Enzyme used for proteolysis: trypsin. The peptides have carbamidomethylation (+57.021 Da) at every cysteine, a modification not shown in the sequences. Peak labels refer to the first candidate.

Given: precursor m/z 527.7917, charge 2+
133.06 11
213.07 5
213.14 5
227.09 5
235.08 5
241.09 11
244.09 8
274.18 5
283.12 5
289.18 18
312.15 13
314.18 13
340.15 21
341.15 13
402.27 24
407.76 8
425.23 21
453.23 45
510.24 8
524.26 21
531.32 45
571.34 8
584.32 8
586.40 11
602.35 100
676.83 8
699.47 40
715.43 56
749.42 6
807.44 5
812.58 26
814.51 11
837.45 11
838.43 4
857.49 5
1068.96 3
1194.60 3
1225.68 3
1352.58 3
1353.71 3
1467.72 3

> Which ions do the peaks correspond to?
m/z 289.18: y3
m/z 402.27: y4
m/z 531.32: y5
m/z 602.35: y6
m/z 715.43: y7
m/z 814.51: y8
m/z 407.76: y8^2
m/z 241.09: b2
m/z 340.15: b3
m/z 524.26: b5
m/z 837.45: b8
m/z 312.15: a3

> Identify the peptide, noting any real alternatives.
  [Gln->pyro-Glu]-QEVLAELAAK	very high, 99%

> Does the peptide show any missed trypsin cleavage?
None present.

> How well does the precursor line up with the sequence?
m/z (calc) = 527.7926; error = -1.7 ppm.

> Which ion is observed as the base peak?
At m/z 602.35 the ion is y6, which denotes the last 6 residues (AELAAK), charge 1+.

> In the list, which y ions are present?
y3, y4, y5, y6, y7 and y8.